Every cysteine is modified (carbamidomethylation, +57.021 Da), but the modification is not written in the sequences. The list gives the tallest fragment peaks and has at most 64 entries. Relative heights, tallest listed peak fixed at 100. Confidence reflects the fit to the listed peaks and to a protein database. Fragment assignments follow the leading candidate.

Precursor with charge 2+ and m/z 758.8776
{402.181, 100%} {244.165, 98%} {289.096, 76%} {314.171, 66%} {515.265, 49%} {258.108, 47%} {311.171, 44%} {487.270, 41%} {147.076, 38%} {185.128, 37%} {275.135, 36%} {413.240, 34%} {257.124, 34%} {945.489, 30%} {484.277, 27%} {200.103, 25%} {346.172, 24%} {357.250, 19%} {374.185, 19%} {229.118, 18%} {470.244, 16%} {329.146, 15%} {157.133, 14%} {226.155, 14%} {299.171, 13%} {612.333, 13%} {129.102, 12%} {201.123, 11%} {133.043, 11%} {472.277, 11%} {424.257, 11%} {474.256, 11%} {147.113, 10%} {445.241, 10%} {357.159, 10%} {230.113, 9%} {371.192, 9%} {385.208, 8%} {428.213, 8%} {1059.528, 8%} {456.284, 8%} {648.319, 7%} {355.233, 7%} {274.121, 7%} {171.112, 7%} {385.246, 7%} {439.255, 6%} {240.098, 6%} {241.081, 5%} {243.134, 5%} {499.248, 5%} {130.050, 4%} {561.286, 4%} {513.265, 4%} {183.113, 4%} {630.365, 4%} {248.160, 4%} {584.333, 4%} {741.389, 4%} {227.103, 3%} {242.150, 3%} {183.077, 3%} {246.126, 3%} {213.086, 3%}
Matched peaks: 129.10 -> y1-H2O | 147.11 -> y1 | 201.12 -> a2 | 229.12 -> b2 | 248.16 -> y2 | 474.26 -> y4 | 561.29 -> y5 | 648.32 -> y6 | 945.49 -> y9 | 1059.53 -> y10
Top hit: VETQNPSLSSPETK
Probability correct: 0.90
Next best: none found
Modified residues: none; Molecular formula: C63H105N17O26; Matched intensity: 9%; Backbone bonds with an ion: 8 of 13; Source protein: A-kinase anchor protein 13 (Akap13, E9Q394); Residues: 1244-1257; Organism: Mus musculus; Neutral mass: 1515.741 Da

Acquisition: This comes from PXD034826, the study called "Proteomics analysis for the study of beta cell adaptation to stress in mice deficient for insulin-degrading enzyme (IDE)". The material is from Mus musculus. Sample conditions: strain: NOD; material: pancreatic islets. Digestion: trypsin. Instrument = timsTOF. The peak lists were processed by MaxQuant, which moves fragments of known charge to their 1+ m/z.